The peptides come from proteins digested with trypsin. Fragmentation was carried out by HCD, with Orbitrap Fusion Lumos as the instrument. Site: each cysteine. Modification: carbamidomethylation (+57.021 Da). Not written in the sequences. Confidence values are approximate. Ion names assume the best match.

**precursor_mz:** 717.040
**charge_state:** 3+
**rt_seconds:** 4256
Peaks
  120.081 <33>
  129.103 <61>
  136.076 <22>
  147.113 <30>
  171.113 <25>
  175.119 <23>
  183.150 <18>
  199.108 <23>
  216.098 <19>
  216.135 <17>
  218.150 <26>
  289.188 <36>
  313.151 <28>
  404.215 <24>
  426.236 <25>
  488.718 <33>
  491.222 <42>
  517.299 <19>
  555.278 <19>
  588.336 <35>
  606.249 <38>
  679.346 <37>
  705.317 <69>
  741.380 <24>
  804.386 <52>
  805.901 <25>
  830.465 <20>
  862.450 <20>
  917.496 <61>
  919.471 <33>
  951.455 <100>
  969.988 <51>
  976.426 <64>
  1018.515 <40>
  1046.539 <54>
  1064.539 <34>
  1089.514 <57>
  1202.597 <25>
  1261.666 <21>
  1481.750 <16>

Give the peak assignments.
m/z 147.113: y1 +K
m/z 218.150: y2 +A
m/z 289.188: y3 +A
m/z 404.215: y4 +D
m/z 517.299: y5 +L
m/z 588.336: y6 +A
m/z 830.465: y8 +LE
m/z 917.496: y9 +S
m/z 1046.539: y10 +E
m/z 1261.666: y12 +SK
m/z 1481.750: y14 +GY
m/z 741.380: y14(2+)
m/z 805.901: y15(2+) +E
m/z 862.450: y16(2+) +L
m/z 919.471: y17(2+) +N
m/z 969.988: y18(2+) +T
m/z 1018.515: y19(2+) +P
m/z 679.346: y19(3+)
m/z 426.236: b4
m/z 129.103: y1-H2O
m/z 183.150: a2
m/z 171.113: internal PT-CO
m/z 199.108: internal PT
m/z 216.098: internal TN
m/z 216.135: internal SK
m/z 313.151: internal PTN
m/z 555.278: internal PTNLE
m/z 136.076: Y immonium

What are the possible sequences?
1. IPTNLEGYSKESLEALDAAK (very high, 99%)